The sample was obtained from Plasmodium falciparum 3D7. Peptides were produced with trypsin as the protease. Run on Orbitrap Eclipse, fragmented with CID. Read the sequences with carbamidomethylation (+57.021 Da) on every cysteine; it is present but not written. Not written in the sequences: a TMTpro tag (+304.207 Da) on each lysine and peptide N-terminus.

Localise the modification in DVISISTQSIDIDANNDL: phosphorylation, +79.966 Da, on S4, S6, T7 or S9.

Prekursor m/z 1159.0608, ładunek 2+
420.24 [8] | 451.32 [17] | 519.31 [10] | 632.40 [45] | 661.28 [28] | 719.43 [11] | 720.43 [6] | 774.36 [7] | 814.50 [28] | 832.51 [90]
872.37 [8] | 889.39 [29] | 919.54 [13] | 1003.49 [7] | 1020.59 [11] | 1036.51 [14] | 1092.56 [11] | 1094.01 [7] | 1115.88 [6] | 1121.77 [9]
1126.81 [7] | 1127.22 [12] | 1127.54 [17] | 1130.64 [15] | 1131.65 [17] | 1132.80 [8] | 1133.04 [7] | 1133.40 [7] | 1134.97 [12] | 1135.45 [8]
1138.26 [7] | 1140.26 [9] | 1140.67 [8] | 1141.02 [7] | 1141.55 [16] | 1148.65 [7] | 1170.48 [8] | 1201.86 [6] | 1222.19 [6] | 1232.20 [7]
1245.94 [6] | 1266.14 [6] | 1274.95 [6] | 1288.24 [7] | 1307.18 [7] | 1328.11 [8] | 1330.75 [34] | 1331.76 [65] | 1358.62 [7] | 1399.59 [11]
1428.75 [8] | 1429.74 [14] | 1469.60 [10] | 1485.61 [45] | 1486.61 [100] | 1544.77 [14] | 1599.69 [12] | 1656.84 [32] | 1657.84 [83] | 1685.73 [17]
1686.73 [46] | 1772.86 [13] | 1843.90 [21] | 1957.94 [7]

b7 at 1020.59 and b8 at 1148.65: consistent with S9, not with T7. Agreement with b6 at 919.54, b7 at 1020.59 and b8 at 1148.65 is found for S9 but not for S6. b5 at 832.51, b6 at 919.54 and y13 at 1485.61 will fit S9 but will not fit S4. The peptide is DVISISTQS[Phospho]IDIDANNDL, with the modification on S9.

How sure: 98%
Assignments:
- b5, 832.51
- y13, 1485.61
- b3, 632.40
- b10-98, 1330.75
- b12, 1656.84
- y8, 889.39
- y6, 661.28
- b5-18, 814.50
- b8-18 M+1, 1131.65
- y15, 1685.73
- b8-18, 1130.64
- b6, 919.54
- b4, 719.43
- b7, 1020.59
- b2, 519.31
- y8-17, 872.37
- b1, 420.24
- b8, 1148.65
- y7, 774.36